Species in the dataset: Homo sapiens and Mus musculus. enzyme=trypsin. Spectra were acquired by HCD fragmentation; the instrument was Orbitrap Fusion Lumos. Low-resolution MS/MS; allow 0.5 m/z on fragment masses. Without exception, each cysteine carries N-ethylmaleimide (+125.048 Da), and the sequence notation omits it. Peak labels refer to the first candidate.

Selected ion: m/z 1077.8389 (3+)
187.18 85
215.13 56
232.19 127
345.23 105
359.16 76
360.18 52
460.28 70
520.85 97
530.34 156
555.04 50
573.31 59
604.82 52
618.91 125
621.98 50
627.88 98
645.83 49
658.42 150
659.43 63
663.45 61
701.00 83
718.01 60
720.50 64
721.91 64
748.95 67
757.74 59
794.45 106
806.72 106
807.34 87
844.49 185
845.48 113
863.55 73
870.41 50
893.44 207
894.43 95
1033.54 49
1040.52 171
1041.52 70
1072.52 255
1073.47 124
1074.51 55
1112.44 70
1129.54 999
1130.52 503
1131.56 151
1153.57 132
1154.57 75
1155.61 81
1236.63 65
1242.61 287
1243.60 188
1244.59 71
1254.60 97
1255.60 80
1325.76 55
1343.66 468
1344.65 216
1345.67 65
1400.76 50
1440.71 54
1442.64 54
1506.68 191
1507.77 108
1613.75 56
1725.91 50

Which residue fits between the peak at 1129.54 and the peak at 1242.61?
The spacing of 113.07 matches leucine or isoleucine (L/I), whose residue mass is 113.08.

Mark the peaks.
y(2) +GR (232.19) | y(3) +L (345.23) | y(5) +GQ (530.34) | y(6) +Q (658.42) | y(8) +GE (844.49) | y(9) +C (1072.52) | y(10) +G (1129.54) | y(11) +L (1242.61) | y(11)++ (621.98) | y(12) +T (1343.66) | y(13) +Y (1506.68) | b(8) (794.45) | b(9) +V (893.44) | b(10) +M(+15.99) (1040.52) | b(10)++ (520.85) | b(11) +L (1153.57) | b(12) +T (1254.60) | b(12)++ (627.88) | b(14) +AD (1440.71) | b(16)++ +GD (806.72) | b(17) +L (1725.91) | b(17)++ (863.55) | y(10)-NH3 (1112.44) | b(12)-H2O (1236.63) | b(12)-H2O++ (618.91) | y(6) M+1 (659.43) | y(8) M+1 (845.48) | b(9) M+1 (894.43) | b(10) M+1 (1041.52) | y(9) M+1 (1073.47) | y(10) M+1 (1130.52) | b(11) M+1 (1154.57) | y(11) M+1 (1243.60) | b(12) M+1 (1255.60) | y(13) M+1 (1507.77)

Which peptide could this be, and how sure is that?
* VASGNDHLVM(+15.99)LTADGDLYTLGCGEQGQLGR, very strong

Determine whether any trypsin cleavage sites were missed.
No site was missed.